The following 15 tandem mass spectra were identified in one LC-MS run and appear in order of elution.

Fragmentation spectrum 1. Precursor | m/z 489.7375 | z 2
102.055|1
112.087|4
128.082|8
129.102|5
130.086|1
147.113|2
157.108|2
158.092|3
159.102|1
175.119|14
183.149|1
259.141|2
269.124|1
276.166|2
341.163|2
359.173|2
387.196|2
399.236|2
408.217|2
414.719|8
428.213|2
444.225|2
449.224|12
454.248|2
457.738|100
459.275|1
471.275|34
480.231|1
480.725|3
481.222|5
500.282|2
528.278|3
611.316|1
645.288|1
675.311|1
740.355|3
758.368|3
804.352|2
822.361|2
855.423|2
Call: RIEEM(+15.99)ER (confidence 0.90)
Peak assignments: 457.738: prec-CH4SO++; 175.119: y1; 481.222: prec-NH3++; 112.087: imm. R-NH3; 158.092: y1-NH3; 740.355: b6-CH4SO; 758.368: y6-CH4SO; 528.278: b4; 480.725: prec-H2O++; 157.108: y1-H2O; 500.282: a4; 387.196: y3-CH4SO; 804.352: b6; 822.361: y6; 399.236: b3; 611.316: b5-CH4SO; 675.311: b5; 102.055: imm. E

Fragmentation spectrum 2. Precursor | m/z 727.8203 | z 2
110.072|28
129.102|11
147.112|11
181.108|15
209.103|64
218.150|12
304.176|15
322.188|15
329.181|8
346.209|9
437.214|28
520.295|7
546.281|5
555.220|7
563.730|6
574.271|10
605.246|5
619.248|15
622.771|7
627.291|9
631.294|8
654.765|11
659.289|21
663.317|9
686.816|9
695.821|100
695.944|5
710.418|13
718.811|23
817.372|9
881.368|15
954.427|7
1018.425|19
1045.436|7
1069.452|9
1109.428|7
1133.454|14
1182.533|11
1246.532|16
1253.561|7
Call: HAIDHGSEM(+15.99)DQAK (confidence 0.99)
Peak assignments: 695.821: prec-CH4SO++; 209.103: b2; 110.072: imm. H; 437.214: b4; 718.811: prec-H2O++; 659.289: y12++; 1018.425: y9; 1246.532: y11; 881.368: y8; 181.108: a2; 619.248: b11++; 304.176: b3-H2O; 322.188: b3; 1133.454: y10; 218.150: y2; 147.112: y1; 654.765: b12++; 1182.533: y11-CH4SO; 129.102: y1-H2O; 574.271: b5; 817.372: y8-CH4SO; 627.291: y12-CH4SO++; 346.209: y3; 1069.452: y10-CH4SO; 631.294: b6; 329.181: y3-NH3; 1109.428: b10; 555.220: b10++; 954.427: y9-CH4SO; 1045.436: b10-CH4SO; 546.281: a5

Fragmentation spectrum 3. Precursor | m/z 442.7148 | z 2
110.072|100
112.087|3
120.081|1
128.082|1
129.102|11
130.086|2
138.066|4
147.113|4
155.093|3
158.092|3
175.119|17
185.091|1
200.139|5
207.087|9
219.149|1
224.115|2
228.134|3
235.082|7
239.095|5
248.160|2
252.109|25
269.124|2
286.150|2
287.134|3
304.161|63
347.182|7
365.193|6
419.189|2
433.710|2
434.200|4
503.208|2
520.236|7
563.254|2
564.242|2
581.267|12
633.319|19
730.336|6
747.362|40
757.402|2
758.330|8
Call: HNITDER (confidence 0.99)
Peak assignments: 110.072: imm. H; 304.161: y2; 747.362: y6; 252.109: b2; 633.319: y5; 175.119: y1; 581.267: b5; 520.236: y4; 235.082: b2-NH3; 347.182: b3-H2O; 365.193: b3; 730.336: y6-NH3; 200.139: int NI-CO; 434.200: prec-NH3++; 287.134: y2-NH3; 228.134: int NI; 112.087: imm. R-NH3; 158.092: y1-NH3; 224.115: a2; 286.150: y2-H2O; 563.254: b5-H2O; 564.242: b5-NH3; 503.208: y4-NH3; 419.189: y3; 433.710: prec-H2O++

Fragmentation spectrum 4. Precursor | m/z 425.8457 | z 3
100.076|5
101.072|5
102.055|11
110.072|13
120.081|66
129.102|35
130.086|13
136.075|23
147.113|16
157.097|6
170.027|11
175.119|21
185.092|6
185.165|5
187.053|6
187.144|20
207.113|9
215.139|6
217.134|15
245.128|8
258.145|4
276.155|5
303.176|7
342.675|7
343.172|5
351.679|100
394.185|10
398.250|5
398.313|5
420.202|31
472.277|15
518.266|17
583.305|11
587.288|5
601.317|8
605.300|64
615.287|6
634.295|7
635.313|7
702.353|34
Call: M(+15.99)NNHEDVGGMR (confidence 0.90)
Peak assignments: 420.202: y4; 175.119: y1; 110.072: imm. H; 102.055: imm. E; 634.295: y6

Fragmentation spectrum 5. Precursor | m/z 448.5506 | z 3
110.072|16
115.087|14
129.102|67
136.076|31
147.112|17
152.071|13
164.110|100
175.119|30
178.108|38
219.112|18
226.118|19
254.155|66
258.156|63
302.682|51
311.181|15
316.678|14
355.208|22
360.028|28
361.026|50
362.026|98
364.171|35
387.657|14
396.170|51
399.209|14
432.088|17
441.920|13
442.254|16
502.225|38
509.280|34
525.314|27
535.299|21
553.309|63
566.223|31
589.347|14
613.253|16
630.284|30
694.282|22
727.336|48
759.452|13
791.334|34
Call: RTPPTPQDEM(+15.99)R (confidence 0.99)
Peak assignments: 553.309: b5; 258.156: b2; 396.170: y6++; 727.336: y6-CH4SO; 502.225: y4-CH4SO; 178.108: b3++; 364.171: y6-CH4SO++; 791.334: y6; 566.223: y4; 630.284: y5-CH4SO; 175.119: y1; 525.314: a5; 355.208: b3; 694.282: y5; 535.299: b5-H2O; 316.678: b6-H2O++; 387.657: y6-NH3++

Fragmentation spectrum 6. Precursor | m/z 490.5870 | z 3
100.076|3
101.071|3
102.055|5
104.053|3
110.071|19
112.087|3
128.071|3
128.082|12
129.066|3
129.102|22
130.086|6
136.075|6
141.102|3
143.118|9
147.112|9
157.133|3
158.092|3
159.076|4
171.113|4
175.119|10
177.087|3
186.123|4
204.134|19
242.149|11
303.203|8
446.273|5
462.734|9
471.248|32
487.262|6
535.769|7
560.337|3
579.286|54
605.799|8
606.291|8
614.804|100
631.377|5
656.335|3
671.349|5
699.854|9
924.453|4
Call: AGIASEPNSRPTNR (confidence 0.99)
Peak assignments: 614.804: y11++; 579.286: y10++; 471.248: y8++; 242.149: b3; 175.119: y1; 143.118: int GI-CO; 462.734: y8-NH3++; 699.854: y13++; 606.291: y11-NH3++; 605.799: y11-H2O++; 535.769: y9++; 487.262: y4; 102.055: imm. E; 671.349: y12++; 171.113: int GI; 159.076: int AS; 129.066: b2; 101.071: a2; 112.087: imm. R-NH3; 158.092: y1-NH3

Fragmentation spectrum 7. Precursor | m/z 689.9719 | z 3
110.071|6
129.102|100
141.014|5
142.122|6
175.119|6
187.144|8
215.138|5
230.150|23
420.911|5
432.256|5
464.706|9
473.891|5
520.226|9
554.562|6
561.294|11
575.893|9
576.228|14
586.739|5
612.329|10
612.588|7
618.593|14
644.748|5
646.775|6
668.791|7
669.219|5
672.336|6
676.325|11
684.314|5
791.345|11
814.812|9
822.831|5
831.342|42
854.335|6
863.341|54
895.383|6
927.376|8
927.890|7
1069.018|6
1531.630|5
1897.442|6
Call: ITKPGM(+15.99)HDDEHDDEGLSR (confidence 0.99)
Peak assignments: 863.341: y15++; 831.342: y15-CH4SO++; 618.593: y16+++; 576.228: y15+++ M+1; 561.294: y5; 676.325: y6; 791.345: y7; 814.812: y14++; 464.706: y8++; 575.893: y15+++; 520.226: y9-H2O++; 187.144: a2; 927.376: y16++; 110.071: imm. H; 895.383: b16-NH3++; 854.335: y15-H2O++; 175.119: y1; 215.138: b2; 432.256: y4; 586.739: y10++

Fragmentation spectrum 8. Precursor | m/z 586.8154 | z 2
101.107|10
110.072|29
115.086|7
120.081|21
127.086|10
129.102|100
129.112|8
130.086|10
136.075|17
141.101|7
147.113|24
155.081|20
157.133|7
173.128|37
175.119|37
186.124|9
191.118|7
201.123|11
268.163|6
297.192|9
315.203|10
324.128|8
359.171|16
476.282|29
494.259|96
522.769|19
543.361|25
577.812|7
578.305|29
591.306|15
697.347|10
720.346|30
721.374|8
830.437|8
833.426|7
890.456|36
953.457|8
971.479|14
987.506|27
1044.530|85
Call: KGPGLEDSLTR (confidence 0.99)
Peak assignments: 494.259: y9++; 1044.530: y10; 175.119: y1; 173.128: int SL-CO; 890.456: y8; 720.346: y6; 476.282: y4; 578.305: prec-NH3++; 987.506: y9; 155.081: int GP; 522.769: y10++; 591.306: y5; 201.123: int SL; 127.086: int GP-CO; 697.347: b7; 101.107: a1; 186.124: b2; 129.112: imm. R; 577.812: prec-H2O++; 833.426: y7; 268.163: int PGL

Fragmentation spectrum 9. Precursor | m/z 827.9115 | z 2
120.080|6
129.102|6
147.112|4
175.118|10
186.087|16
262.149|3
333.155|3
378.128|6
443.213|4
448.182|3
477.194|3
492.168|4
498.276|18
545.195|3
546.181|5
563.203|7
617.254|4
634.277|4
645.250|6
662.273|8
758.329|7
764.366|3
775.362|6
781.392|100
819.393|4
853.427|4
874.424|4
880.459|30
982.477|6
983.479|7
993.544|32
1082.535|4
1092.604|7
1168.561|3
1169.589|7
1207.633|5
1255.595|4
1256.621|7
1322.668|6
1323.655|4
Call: ANFDDVLVPADHVSR (confidence 0.99)
Peak assignments: 781.392: y7; 993.544: y9; 880.459: y8; 498.276: y4; 186.087: b2; 175.118: y1; 662.273: b6; 563.203: b5; 758.329: b7-NH3; 1092.604: y10; 645.250: b6-NH3; 120.080: imm. F; 775.362: b7; 1322.668: y12; 378.128: int FDD; 1207.633: y11; 546.181: b5-NH3; 443.213: int DDVL; 634.277: a6; 492.168: int NFDD; 819.393: prec-NH3++; 874.424: b8; 477.194: int FDDV; 764.366: y7-NH3; 262.149: y2; 545.195: b5-H2O; 448.182: b4; 333.155: b3

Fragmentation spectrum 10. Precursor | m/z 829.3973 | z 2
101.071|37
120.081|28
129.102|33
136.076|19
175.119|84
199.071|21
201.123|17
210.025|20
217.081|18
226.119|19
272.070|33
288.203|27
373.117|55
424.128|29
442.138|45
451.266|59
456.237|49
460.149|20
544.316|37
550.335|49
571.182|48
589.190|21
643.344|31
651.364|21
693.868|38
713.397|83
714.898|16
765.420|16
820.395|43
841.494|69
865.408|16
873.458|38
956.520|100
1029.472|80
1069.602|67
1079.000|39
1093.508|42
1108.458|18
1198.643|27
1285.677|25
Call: (-17.03)-QC(+57.02)TSELDKYVYLR (confidence 0.99)
Peak assignments: 956.520: y7; 175.119: y1; 713.397: y5; 841.494: y6; 1069.602: y8; 451.266: y3; 373.117: b3; 550.335: y4; 571.182: b5-H2O; 442.138: b4-H2O; 820.395: prec-H2O++; 693.868: y11++; 101.071: imm. Q; 272.070: b2; 643.344: y10++; 1198.643: y9; 288.203: y2; 1285.677: y10; 199.071: int SE-H2O; 589.190: b5; 460.149: b4; 136.076: imm. Y; 1108.458: b9; 217.081: int SE

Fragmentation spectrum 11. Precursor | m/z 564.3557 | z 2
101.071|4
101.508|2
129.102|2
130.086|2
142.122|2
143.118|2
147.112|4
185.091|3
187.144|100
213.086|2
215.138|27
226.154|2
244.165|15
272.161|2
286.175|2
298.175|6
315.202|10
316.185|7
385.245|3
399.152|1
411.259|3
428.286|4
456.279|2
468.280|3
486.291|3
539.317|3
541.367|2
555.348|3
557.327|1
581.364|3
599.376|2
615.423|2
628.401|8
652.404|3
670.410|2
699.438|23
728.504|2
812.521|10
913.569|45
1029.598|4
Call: TITLASLIAPK (confidence 0.99)
Peak assignments: 187.144: a2; 913.569: y9; 215.138: b2; 699.438: y7; 244.165: y2; 315.202: y3; 812.521: y8; 628.401: y6; 316.185: b3; 298.175: b3-H2O; 147.112: y1; 428.286: y4; 555.348: prec-H2O++; 411.259: b4-H2O; 385.245: int LASL; 129.102: y1-H2O; 226.154: y2-H2O; 130.086: y1-NH3; 541.367: y5; 272.161: int LAS; 286.175: int TLA

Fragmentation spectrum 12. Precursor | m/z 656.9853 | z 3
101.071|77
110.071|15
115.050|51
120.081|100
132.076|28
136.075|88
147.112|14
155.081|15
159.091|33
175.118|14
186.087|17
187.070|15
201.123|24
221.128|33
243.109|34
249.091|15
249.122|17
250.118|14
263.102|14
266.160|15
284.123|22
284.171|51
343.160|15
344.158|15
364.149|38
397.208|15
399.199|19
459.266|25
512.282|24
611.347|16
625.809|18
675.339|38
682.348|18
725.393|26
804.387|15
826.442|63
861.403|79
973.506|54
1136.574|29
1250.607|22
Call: GGQTFDINYFTNVLDHK (confidence 0.99)
Peak assignments: 120.081: imm. F; 136.075: imm. Y; 101.071: imm. Q; 826.442: y7; 973.506: y8; 115.050: b2; 284.171: y2; 364.149: int TFD; 243.109: b3; 221.128: int TF-CO; 1136.574: y9; 725.393: y6; 512.282: y4; 1250.607: y10; 399.199: y3; 682.348: y11++; 625.809: y10++; 186.087: int GQ; 249.122: int TF; 611.347: y5; 266.160: y2-H2O; 804.387: y13-H2O++; 344.158: b4; 110.071: imm. H; 343.160: int DIN; 147.112: y1; 263.102: int FD

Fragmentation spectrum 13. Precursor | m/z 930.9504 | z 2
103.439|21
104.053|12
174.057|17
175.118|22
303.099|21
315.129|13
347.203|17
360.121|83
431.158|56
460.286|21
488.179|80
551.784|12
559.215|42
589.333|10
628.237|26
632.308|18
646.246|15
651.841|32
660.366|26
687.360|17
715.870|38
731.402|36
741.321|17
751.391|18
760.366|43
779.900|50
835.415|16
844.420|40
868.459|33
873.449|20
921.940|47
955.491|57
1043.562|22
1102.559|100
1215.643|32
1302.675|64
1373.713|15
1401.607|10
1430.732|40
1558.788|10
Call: (+42.01)-MEGAGASIFSHAAELATR (confidence 0.99)
Peak assignments: 1102.559: y10; 360.121: b3; 488.179: b5; 1302.675: y12; 955.491: y9; 431.158: b4; 779.900: y16++; 921.940: prec-H2O++; 559.215: b6; 1430.732: y14; 844.420: y17++; 715.870: y14++; 731.402: y7; 868.459: y8; 1215.643: y11; 651.841: y12++; 660.366: y6; 628.237: b7-H2O; 175.118: y1; 460.286: y4; 303.099: b2; 751.391: y15++; 174.057: b1; 347.203: y3; 741.321: b8-H2O; 687.360: y13++; 835.415: y17-H2O++; 646.246: b7; 1373.713: y13; 315.129: int EGAG; 104.053: imm. M; 551.784: y10++; 1401.607: b14; 589.333: y5; 1558.788: y16
Another precursor seems to contribute: LSHDSDSEVAMAATMSLGLIGAGTNNAR, charge 3, m/z 930.44; its peaks: 632.308: y6; 760.366: y8; 873.449: y9; 1043.562: y11

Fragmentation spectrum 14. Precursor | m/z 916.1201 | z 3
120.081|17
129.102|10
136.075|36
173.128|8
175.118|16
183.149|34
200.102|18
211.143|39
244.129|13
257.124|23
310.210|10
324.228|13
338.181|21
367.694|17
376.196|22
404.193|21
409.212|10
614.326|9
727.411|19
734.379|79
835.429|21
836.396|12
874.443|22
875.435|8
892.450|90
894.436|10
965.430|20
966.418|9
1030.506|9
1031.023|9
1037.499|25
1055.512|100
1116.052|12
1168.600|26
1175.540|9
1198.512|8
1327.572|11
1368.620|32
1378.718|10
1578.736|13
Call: AQGFPLIM(+15.99)SYDEPLIYGTPVAEYR (confidence 0.99)
Peak assignments: 1055.512: y9; 892.450: y8; 734.379: y6; 211.143: int PL; 136.075: imm. Y; 183.149: int PL-CO; 1368.620: b12; 1168.600: y10; 1037.499: y9-H2O; 257.124: b3; 874.443: b8; 376.196: a4; 338.181: y2; 835.429: y7; 404.193: b4; 727.411: b7; 200.102: b2; 120.081: imm. F; 367.694: y6++; 175.118: y1; 324.228: int PLI; 1578.736: b14; 1378.718: y12; 409.212: y7-H2O++; 614.326: b6

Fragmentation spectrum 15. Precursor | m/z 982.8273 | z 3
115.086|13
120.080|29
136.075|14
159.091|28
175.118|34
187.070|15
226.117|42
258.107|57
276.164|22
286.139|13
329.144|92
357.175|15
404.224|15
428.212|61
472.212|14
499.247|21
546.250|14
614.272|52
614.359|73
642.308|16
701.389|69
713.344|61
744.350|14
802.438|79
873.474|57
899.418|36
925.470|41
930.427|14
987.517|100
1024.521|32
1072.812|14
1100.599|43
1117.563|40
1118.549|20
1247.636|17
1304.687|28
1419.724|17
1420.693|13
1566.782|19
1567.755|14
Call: DAAAVADVWPTPSVFDGFLNATSPLQTR (confidence 0.99)
Peak assignments: 987.517: y9; 329.144: b4; 802.438: y7; 614.359: y5; 701.389: y6; 428.212: b5; 713.344: b8; 258.107: b3; 873.474: y8; 614.272: b7; 1100.599: y10; 925.470: y17++; 1117.563: y20++; 899.418: b9; 175.118: y1; 1024.521: y19++; 120.080: imm. F; 1304.687: y12; 159.091: imm. W; 276.164: y2; 499.247: b6; 1566.782: y14; 1419.724: y13; 357.175: int AVAD; 404.224: y3; 187.070: b2; 546.250: int PSVFD; 286.139: int VAD

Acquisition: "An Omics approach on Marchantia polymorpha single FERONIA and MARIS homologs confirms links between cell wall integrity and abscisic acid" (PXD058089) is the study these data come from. Sampled organism(s): Marchantia polymorpha. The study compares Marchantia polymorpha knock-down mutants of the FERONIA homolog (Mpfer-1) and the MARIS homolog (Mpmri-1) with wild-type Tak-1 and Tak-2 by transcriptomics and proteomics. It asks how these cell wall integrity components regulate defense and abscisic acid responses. Experimental condition: run type: fraction series; material: thallus with rhizoids; pooled conditions: Tak-1, Tak-2, Mpfer-1, Mpmri-1; extract: strong cation exchange fractionation; fraction: SCX fraction 8. Peptides were generated by digestion with trypsin. How were the spectra acquired? On Q Exactive Plus, using HCD.